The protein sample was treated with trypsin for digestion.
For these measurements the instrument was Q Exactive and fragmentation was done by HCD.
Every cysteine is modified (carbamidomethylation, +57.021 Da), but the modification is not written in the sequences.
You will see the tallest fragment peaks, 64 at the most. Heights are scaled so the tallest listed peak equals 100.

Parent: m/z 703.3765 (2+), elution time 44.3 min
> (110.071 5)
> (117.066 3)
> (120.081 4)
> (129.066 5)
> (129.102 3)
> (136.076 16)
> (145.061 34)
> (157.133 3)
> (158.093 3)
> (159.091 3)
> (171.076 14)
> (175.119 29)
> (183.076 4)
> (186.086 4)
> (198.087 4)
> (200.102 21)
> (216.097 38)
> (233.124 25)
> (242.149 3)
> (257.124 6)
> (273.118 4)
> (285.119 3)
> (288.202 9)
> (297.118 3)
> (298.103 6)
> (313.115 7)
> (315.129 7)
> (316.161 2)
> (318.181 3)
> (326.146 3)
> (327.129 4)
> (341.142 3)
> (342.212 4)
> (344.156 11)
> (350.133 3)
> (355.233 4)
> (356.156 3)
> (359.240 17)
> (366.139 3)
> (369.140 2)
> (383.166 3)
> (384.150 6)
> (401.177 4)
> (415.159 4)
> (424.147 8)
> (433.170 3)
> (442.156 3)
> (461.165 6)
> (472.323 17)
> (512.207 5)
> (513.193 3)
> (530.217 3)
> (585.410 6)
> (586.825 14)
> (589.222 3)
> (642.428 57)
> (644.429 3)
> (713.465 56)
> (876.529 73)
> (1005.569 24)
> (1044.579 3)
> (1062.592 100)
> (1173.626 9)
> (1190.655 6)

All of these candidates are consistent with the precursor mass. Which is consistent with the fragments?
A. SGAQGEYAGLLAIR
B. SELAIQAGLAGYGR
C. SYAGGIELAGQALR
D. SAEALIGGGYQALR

Final answer: A, SGAQGEYAGLLAIR. Matching the b and y ions to the spectrum gives 16 for A, 1 for B, 3 for C and 3 for D.

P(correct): 99%
Peak assignments: 117.066 a2, 129.066 internal GA, 136.076 Imm-Y, 145.061 b2, 158.093 y1-NH3, 175.119 y1, 186.086 internal QG, 198.087 b3-H2O, 200.102 internal AQ, 216.097 b3, 242.149 internal AGL, 257.124 internal GAQ, 288.202 y2, 297.118 internal QGE-H2O, 315.129 internal QGE, 316.161 a4, 326.146 b4-H2O, 327.129 b4-NH3, 342.212 y3-NH3, 344.156 b4, 350.133 internal GEY, 355.233 internal AGLL, 359.240 y3, 383.166 b5-H2O, 384.150 b5-NH3, 401.177 b5, 472.323 y4, 512.207 b6-H2O, 513.193 b6-NH3, 530.217 b6, 585.410 y5, 586.825 y11-H2O²⁺, 642.428 y6, 713.465 y7, 876.529 y8, 1005.569 y9, 1044.579 y10-H2O, 1062.592 y10, 1173.626 y11-NH3, 1190.655 y11